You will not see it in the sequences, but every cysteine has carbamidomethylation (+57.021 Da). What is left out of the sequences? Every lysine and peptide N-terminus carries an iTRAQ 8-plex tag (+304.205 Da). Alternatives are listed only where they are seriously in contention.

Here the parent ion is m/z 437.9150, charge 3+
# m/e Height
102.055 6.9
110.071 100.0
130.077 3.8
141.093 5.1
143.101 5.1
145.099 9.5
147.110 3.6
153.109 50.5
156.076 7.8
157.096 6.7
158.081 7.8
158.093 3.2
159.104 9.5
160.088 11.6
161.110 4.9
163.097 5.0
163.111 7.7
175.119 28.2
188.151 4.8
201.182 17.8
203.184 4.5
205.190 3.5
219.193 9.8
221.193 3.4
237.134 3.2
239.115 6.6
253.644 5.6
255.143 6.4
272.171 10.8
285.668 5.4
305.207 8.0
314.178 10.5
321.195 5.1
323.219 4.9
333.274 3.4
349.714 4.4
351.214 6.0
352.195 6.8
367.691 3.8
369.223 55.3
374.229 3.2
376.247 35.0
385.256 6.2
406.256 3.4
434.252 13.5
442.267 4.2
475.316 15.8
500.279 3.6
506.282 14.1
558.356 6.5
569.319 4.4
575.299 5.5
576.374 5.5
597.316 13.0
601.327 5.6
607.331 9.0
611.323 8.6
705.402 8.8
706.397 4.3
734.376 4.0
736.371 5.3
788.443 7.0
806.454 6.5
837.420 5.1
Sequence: AVTETHPPR
Confidence in the match: almost certain
PTMs: only the fixed ones | Molecular formula: C50[13C]7H94N17[15N]O17 | Precursor mass error: -1.4 ppm | Cleavages seen: 8 of 8 | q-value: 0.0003 | Precursor neutral mass: 1310.723 Da
Interpreted peaks: 175.119 y1+; 272.171 y2+; 369.223 y3+; 506.282 y4+; 253.644 y4++; 607.331 y5+; 736.371 y6+; 837.420 y7+; 376.247 b1+; 475.316 b2+; 705.402 b4+; 806.454 b5+; 158.093 y1-NH3+; 255.143 y2-NH3+; 351.214 y3-H2O+; 352.195 y3-NH3+; 558.356 b3-H2O+; 788.443 b5-H2O+; 239.115 TH internal; 102.055 immonium E; 110.071 immonium H

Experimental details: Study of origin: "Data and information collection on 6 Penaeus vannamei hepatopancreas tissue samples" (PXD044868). Species: Penaeus vannamei. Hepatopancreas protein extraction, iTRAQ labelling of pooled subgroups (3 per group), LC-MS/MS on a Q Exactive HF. Conditions of this sample: material: hepatopancreas; treatment: white spot syndrome virus infection; time: 12 h post infection. The sample was digested using trypsin. Acquisition instrument: Q Exactive HF.